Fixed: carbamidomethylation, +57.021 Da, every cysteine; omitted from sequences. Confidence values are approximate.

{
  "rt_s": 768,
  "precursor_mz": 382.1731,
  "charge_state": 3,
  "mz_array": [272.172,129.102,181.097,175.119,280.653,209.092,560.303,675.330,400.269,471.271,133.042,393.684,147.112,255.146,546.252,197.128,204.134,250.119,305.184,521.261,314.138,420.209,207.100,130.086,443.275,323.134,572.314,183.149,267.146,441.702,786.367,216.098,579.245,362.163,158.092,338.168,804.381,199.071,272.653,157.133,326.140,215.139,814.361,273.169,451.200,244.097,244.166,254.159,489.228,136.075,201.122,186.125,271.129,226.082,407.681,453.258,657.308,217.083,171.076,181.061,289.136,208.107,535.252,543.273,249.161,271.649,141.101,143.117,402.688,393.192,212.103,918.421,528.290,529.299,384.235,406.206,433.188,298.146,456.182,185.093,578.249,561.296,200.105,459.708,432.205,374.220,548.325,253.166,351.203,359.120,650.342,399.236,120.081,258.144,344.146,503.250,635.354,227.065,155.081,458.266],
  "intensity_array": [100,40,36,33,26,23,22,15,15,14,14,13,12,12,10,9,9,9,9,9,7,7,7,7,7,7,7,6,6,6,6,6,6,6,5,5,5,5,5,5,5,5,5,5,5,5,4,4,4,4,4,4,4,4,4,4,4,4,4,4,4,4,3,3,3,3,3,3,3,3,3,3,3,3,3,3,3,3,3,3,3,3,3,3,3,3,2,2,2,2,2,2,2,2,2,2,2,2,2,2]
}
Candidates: {"EPNEDCKPR": "secure"}
Mods: only the fixed ones | Formula: C45H73N15O18S | Monoisotopic mass: 1143.4979 Da | Error: -0.3 ppm | Share of listed intensity explained: 46% | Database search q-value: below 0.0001
Fragment annotation: 272.172 -> y2, 175.119 -> y1, 280.653 -> y4++, 209.092 -> b2-H2O, 560.303 -> y4, 675.330 -> y5, 400.269 -> y3, 133.042 -> immonium C(cam), 393.684 -> y6-H2O++, 255.146 -> y2-NH3, 323.134 -> b3-H2O, 786.367 -> y6-H2O, 216.098 -> internal-NE-CO, 158.092 -> y1-NH3, 338.168 -> y5++, 804.381 -> y6, 451.200 -> y7-NH3++, 244.097 -> internal-NE, 226.082 -> internal-NE-H2O, 657.308 -> y5-H2O, 289.136 -> internal-CK, 543.273 -> y4-NH3, 402.688 -> y6++, 212.103 -> internal-PN, 918.421 -> y7, 459.708 -> y7++, 359.120 -> internal-NED

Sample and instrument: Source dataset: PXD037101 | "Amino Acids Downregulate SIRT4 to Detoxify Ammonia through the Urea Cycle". The biological source of the sample is Mus musculus. The sample: material: liver; extract: carbamyl-lysine peptide immunoenrichment. Protease used: trypsin. Instrument and fragmentation method: Orbitrap Fusion Lumos, HCD.